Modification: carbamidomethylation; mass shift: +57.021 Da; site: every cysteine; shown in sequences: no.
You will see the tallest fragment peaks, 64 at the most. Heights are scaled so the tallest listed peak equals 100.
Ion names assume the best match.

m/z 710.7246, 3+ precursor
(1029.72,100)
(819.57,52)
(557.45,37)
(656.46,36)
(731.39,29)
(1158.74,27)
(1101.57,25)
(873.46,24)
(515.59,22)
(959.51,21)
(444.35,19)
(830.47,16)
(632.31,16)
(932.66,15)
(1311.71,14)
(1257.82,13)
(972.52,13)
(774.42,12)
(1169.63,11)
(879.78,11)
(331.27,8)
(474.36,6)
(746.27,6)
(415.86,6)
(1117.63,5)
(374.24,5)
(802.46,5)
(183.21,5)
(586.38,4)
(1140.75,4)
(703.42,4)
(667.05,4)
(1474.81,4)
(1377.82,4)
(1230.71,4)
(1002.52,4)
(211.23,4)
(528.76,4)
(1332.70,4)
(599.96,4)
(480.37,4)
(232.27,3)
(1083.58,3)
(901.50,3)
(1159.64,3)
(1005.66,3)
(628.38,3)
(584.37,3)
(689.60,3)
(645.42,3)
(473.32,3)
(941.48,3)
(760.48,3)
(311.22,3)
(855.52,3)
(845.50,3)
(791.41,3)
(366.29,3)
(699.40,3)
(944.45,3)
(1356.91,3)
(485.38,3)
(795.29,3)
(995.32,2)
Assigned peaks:
y2: 232.27
y3: 331.27
y4: 444.35
y5: 557.45
y6: 656.46
y7: 819.57
y8: 932.66
y9: 1029.72
y9(2+): 515.59
y10: 1158.74
y11: 1257.82
y12: 1356.91
b4: 311.22
b5: 474.36
b8: 645.42
b9: 774.42
b10: 873.46
b11: 972.52
b12: 1101.57
b13(2+): 599.96
b14: 1311.71
b15: 1474.81
y7-NH3: 802.46
y10-H2O: 1140.75
y17-H2O(2+): 901.50
b10-H2O: 855.52
b12-H2O: 1083.58
y10+i: 1159.64
Putative peptide: AAPAYGGGEVVEPLYVLIVGR
Confidence: 99%
Modified residues: none | Chemical formula: C99H156N24O28 | Calculated monoisotopic mass: 2129.1521 Da | Error: -0.1 ppm | Share of listed intensity explained: 68% | Backbone bonds with an ion: 14 of 20 | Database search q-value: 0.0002 | Neutral mass: 2129.152 Da | Order not fixed by the main ion series: A1-A4, G20-R21

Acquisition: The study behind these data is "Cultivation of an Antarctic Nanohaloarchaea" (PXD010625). The study cultivates the Antarctic nanohaloarchaeon Candidatus Nanohaloarchaeum antarcticus and shows it depends on the haloarchaeal host Halorubrum lacusprofundi. Proteomics of an enrichment co-culture rich in the nanohaloarchaeon assessed its metabolic pathways and the very large SPEARE protein. Protein from one culture was separated by gel electrophoresis into molecular-weight slices, and each slice was analysed. Sample details: run type: fraction series; organism: Candidatus Nanohaloarchaeum antarcticus with Halorubrum lacusprofundi (enrichment co-culture); material: cells (whole cell protein extract); extract: SDS-PAGE gel slice, in-gel trypsin digest; fraction: gel slice 52-95 kDa. Proteins were proteolysed with trypsin. MS/MS acquired on Orbitrap Fusion Lumos. Fragments were measured at unit resolution, so match them within 0.5 m/z.